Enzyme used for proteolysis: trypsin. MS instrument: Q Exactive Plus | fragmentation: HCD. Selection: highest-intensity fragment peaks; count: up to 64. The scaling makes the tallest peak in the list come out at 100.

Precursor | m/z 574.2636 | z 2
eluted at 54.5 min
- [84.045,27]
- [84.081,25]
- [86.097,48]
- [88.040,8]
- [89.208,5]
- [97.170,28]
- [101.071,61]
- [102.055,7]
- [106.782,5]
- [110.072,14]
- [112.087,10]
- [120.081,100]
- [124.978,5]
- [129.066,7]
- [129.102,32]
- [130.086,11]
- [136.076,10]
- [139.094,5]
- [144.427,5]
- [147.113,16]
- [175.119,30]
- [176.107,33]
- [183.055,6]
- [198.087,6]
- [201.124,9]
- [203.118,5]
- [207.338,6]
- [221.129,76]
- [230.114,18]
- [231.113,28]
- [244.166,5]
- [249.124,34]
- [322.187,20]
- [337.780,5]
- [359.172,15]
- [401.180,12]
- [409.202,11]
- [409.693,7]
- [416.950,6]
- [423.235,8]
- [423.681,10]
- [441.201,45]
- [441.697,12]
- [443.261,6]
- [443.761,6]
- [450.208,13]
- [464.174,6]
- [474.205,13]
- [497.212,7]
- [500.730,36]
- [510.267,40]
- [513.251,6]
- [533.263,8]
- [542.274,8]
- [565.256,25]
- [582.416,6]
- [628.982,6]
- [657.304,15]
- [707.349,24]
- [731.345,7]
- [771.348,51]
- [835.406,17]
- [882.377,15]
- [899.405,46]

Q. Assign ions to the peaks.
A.
175.119  y1 +R
322.187  y2 +F
423.235  y3 +T
510.267  y4 +S
657.304  y5 +M[+15.9949]
771.348  y6 +N
899.405  y7 +Q
450.208  y7^2
500.730  y8^2 +T
249.124  b2 +FT
707.349  y6-64
835.406  y7-64
882.377  y7-17
441.201  y7-18^2
441.697  y7-17^2
231.113  b2-18
359.172  b3-18
221.129  a2
565.256  parent-18^2
230.114  int TQ
84.045  immonium Q-17
101.071  immonium Q
112.087  immonium R-17
120.081  immonium F

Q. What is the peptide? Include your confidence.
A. FTQNM[+15.9949]STFR, 0.99

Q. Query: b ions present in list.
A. b2.

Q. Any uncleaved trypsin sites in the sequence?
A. No missed cleavages.

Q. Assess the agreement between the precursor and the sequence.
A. theoretical_mz=574.2637; error=-0.1 ppm.

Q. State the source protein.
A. Ran-binding protein 16 (Ranbp16, Q9GQN0), residues 1056 to 1064.